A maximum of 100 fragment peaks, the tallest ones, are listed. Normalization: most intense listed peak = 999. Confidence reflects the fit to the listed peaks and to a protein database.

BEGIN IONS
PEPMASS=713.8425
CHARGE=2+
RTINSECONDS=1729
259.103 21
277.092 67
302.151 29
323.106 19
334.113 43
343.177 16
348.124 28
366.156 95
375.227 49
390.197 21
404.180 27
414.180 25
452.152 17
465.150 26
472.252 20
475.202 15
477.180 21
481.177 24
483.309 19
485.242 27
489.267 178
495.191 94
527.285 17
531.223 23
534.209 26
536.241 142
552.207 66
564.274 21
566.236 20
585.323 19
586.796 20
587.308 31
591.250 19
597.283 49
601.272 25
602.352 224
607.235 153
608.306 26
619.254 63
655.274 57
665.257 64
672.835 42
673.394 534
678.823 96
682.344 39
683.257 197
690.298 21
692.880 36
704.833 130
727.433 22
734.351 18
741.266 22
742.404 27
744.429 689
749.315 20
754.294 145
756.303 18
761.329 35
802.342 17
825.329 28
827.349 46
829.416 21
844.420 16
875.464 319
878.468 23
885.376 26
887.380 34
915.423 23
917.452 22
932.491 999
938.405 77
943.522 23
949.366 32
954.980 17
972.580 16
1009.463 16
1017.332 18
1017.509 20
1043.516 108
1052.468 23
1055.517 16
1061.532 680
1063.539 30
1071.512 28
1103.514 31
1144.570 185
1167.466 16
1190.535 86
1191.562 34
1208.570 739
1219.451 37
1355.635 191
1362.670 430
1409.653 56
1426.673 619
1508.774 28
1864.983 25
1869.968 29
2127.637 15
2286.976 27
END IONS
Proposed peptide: AFM(+15.99)EGMAALNDIK - 0.99
Elemental formula: C61H99N15O20S2
Precursor mass error: +5.1 ppm
Cleavages seen: 11 of 12
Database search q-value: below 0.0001
Residues whose order the peaks leave open: I12-K13
Annotation:
302.151 b3-CH4SO
375.227 y3
465.150 int M(+15.99)EGM
477.180 b4-H2O
481.177 int FM(+15.99)EG
489.267 y4
495.191 b4
534.209 b5-H2O
552.207 b5
585.323 y5-NH3
602.352 y5
619.254 b6-CH4SO
673.394 y6
683.257 b6
690.298 b7-CH4SO
704.833 precursor-H2O++
744.429 y7
754.294 b7
761.329 b8-CH4SO
825.329 b8
875.464 y8
932.491 y9
938.405 b9
1043.516 y10-H2O
1052.468 b10
1061.532 y10
1144.570 y11-CH4SO
1167.466 b11
1190.535 y11-H2O
1191.562 y11-NH3
1208.570 y11
1355.635 y12
1426.673 precursor

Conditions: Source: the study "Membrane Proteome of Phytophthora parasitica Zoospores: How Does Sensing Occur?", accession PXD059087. organism=Phytophthora nicotianae. Conditions of this sample: material: zoospore flagella membrane fraction; time: zoospore stage; medium: V8 liquid medium, then 2% water agar for 7 days, zoospores released in water; extract: membrane-enriched (Mem-PER), SDS-PAGE gel band in-gel tryptic digest. Cleaved with trypsin. Spectrometer: timsTOF Pro.